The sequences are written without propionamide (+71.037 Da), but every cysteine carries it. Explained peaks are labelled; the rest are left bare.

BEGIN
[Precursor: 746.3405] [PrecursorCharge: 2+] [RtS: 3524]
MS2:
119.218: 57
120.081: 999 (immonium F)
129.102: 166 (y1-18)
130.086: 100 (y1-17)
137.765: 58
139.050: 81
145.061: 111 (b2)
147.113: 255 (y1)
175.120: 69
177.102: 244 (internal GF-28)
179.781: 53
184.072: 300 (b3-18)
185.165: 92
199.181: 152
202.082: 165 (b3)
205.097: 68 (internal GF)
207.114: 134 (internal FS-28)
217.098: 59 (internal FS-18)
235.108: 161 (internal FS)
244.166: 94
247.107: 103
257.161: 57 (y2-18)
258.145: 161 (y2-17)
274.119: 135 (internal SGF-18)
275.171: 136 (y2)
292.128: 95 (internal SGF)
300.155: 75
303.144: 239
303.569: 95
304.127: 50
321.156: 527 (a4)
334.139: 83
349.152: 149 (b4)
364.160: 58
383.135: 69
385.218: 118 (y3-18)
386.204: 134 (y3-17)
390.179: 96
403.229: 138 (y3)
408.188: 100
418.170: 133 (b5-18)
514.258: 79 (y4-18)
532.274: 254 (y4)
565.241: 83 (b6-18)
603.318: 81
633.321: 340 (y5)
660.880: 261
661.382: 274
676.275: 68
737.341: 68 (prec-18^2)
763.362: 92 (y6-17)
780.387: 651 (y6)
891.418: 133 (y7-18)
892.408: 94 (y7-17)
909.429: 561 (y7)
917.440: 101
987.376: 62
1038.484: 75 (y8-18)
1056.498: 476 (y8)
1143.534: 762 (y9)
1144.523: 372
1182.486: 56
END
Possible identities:
* GSGFSFEFTEQQK, probability 0.99
Error: -0.9 ppm; Explained intensity: 74%; Backbone bonds with an ion: 11 of 12; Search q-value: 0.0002; Species: Bos taurus; Neutral mass: 1490.666 Da; Residues the ladder does not order: G1-S2

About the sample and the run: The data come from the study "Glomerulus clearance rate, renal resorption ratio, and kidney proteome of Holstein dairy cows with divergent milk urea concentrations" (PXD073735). Source species: Bos taurus. Conditions of this sample: strain: German Holstein; material: kidney cortex and medulla; medium: total mixed ration, 15% crude protein. Proteins were proteolysed with trypsin. Mass spectrometer used: Q Exactive HF.